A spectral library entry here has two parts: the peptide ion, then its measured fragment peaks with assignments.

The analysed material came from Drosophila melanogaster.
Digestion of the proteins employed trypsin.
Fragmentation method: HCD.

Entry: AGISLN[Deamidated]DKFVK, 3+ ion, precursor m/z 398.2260
101.07 129 a2
110.07 70
120.08 364 Imm-F
129.07 176 b2
129.10 404 y1-H2O
130.09 169 y1-NH3
136.08 202
143.12 657
147.11 308 y1
158.09 110
159.09 68
171.11 183
173.13 999
175.12 405
186.12 71
199.18 74
201.12 259
228.14 103
235.11 61
240.14 60
257.16 92
258.15 65
274.19 127
284.13 66
285.13 137
285.17 117
288.20 232
303.40 347
306.18 80
359.16 70
370.26 667
371.21 184
388.23 621
391.25 65
393.25 121 y3
419.24 110
454.23 60
462.29 86
471.26 145
490.28 178
501.32 995
506.23 117
514.30 373
521.35 129 y4
549.32 124
556.35 80
559.30 434
577.31 646
584.34 127
605.30 130
611.35 295
614.40 66
615.40 76
636.38 186 y5
662.40 302
675.87 95
682.34 56
690.39 242
701.43 63
706.34 60
751.40 753 y6
805.41 72
864.49 103 y7
951.52 386 y8
Confidence in the match: 99%

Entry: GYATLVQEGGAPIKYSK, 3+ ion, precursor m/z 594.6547
101.07 53 Imm-Q
102.06 92 Imm-E
104.05 313
110.07 408
120.08 82
127.09 71
129.10 378 y1-H2O
130.09 55 y1-NH3
136.08 698 Imm-Y
147.11 94 y1
150.06 229
173.09 50
175.09 276
175.12 182
183.15 81
185.17 67
187.14 94
193.10 830 a2
197.13 92
203.09 409
209.47 445
209.48 70
213.16 48
215.14 466
221.09 367 b2
225.12 103
228.14 105
234.15 93 y2
243.13 550
258.11 48
268.17 350 ATL-H2O internal
281.10 540
286.18 57 ATL internal
292.13 100 b3
296.16 501
303.40 130
314.17 999
339.24 60 PIK internal
351.20 207
352.14 127
369.21 84
375.17 48 b4-H2O
397.21 88 y3
417.22 58
435.20 59
445.21 88
488.25 59 b5-H2O
525.31 72 y4
536.25 97
580.31 70 y11-H2O^2
580.81 82 y11-NH3^2
638.85 91 y12^2
658.36 48
699.31 132
718.37 49
735.44 231 y6
814.34 110
817.44 48
920.52 225 y9
984.45 59
999.43 49
1049.57 236 y10
1160.60 97 y11-NH3
1177.62 90 y11
Confidence in the match: 99%